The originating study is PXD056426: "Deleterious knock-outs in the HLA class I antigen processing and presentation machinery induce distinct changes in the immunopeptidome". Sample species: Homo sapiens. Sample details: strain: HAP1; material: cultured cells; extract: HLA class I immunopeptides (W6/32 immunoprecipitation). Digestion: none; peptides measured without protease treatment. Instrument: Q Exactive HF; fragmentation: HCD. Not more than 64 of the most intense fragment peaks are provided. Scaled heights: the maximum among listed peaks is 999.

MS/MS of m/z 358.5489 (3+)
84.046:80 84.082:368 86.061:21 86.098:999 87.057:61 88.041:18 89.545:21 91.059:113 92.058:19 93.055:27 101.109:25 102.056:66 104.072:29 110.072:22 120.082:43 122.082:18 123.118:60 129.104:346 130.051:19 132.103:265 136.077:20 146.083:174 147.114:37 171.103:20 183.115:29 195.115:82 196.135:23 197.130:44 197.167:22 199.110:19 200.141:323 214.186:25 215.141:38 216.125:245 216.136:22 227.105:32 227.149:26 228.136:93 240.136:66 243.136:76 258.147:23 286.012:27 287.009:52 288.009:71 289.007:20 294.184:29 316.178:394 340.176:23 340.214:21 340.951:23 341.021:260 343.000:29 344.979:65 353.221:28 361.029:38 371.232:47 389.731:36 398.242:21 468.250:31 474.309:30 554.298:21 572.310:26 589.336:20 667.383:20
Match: KELNSKLEL
ID confidence: 0.95
Mods: none
Calculated monoisotopic mass: 1072.6128 Da
Mass error: +11.2 ppm
Matched intensity: 41%
Bond coverage: 4 of 8
Organism: Homo sapiens
Precursor neutral mass: 1072.625 Da
Residues whose order the peaks leave open: K1-E2, N4-S5, K6-E8
Peak labels:
ion	m/z
Imm-E-H2O	84.046
Imm-K-NH3	84.082
Imm-L/I	86.098
Imm-N	87.057
a1	101.109
Imm-E	102.056
y1	132.103
b2-H2O	240.136
y2-H2O	243.136
b2	258.147
b3-H2O	353.221
b3	371.232
b7-H2O++	398.242
b4-NH3	468.250
b5-H2O	554.298
b5	572.310